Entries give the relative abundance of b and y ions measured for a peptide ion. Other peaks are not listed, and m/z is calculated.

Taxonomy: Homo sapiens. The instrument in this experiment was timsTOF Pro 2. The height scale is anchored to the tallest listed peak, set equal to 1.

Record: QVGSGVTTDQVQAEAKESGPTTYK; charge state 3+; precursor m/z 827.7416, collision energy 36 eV
372.188 0.322 (b4)
411.224 0.315 (y3)
429.209 0.458 (b5)
505.761 0.476 (y9(2+))
512.271 0.202 (y4)
528.278 0.232 (b6)
641.320 0.506 (y12(2+))
666.346 0.476 (y6)
705.349 0.303 (y13(2+))
753.378 0.065 (y7)
818.912 0.393 (y15(2+))
845.400 0.256 (b9)
876.426 0.155 (y16(2+))
882.420 0.327 (y8)
926.950 0.548 (y17(2+))
973.458 0.351 (b10)
977.474 1.000 (y18(2+))
1010.515 0.387 (y9)
1027.008 0.226 (y19(2+))
1055.519 0.369 (y20(2+))
1072.527 0.065 (b11)
1081.552 0.381 (y10)
1099.035 0.399 (y21(2+))
1127.545 0.958 (y22(2+))
1177.079 0.060 (y23(2+))
1210.595 0.327 (y11)
1281.632 0.173 (y12)
1409.691 0.167 (y13)
1471.702 0.137 (b15)

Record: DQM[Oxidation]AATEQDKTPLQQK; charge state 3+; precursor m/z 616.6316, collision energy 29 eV
391.128 0.635 (b3)
403.230 0.455 (y3)
421.758 0.467 (y7(2+))
462.165 0.395 (b4)
516.314 0.204 (y4)
533.202 0.144 (b5)
607.822 0.545 (y10(2+))
613.367 1.000 (y5)
618.264 0.677 (b11(2+))
634.250 0.263 (b6)
658.346 0.826 (y11(2+))
693.865 0.671 (y12(2+))
714.414 0.557 (y6)
729.383 0.916 (y13(2+))
763.293 0.347 (b7)
802.901 0.527 (y14(2+))
842.509 0.581 (y7)
1006.378 0.401 (b9)
1315.685 0.132 (y11)

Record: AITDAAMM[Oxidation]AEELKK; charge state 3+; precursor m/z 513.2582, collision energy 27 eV
275.208 0.567 (y2)
401.203 0.267 (b4)
432.728 0.567 (y7(2+))
498.249 0.443 (y8(2+))
517.334 0.291 (y4)
533.767 0.624 (y9(2+))
569.286 0.510 (y10(2+))
626.799 0.548 (y11(2+))
646.377 0.252 (y5)
677.323 0.929 (y12(2+))
717.414 1.000 (y6)
733.865 0.252 (y13(2+))
864.450 0.514 (y7)
995.490 0.314 (y8)
1066.527 0.286 (y9)
1137.564 0.386 (y10)
1252.591 0.057 (y11)
1353.639 0.129 (y12)